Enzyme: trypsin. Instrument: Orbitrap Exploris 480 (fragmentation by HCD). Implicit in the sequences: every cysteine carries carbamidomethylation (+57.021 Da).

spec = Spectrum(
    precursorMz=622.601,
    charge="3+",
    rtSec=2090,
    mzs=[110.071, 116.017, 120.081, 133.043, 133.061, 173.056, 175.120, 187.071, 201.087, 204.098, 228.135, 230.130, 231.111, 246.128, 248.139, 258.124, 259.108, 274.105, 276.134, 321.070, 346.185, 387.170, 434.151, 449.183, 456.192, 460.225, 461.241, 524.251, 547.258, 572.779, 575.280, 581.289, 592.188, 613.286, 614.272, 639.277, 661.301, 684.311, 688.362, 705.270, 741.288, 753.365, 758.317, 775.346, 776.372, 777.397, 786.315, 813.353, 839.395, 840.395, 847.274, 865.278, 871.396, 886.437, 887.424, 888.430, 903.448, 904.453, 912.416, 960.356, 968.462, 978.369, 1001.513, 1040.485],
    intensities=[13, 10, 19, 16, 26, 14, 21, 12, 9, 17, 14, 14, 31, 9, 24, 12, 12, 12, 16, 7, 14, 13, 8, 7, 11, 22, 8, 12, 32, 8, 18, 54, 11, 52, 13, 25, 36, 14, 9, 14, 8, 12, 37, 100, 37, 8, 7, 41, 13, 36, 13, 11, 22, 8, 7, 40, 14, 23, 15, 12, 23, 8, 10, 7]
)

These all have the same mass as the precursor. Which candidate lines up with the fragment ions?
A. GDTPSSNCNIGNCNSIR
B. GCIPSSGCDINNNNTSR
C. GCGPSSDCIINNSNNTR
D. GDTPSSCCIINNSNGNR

(D)
Totals of matched b and y ions: 5 for A, 2 for B, 1 for C and 12 for D.

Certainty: confident
Peak identities:
mz,ion
133.043,C(cam) immonium
173.056,b2
175.120,y1
274.105,b3
346.185,y3
434.151,int CCI
460.225,y4
547.258,y5
592.188,int PSSCC
661.301,y6
705.270,int PSSCCI
758.317,y7-NH3
775.346,y7
847.274,b8-H2O
865.278,b8
871.396,y8-NH3
888.430,y8
960.356,b9-H2O
978.369,b9
1001.513,y9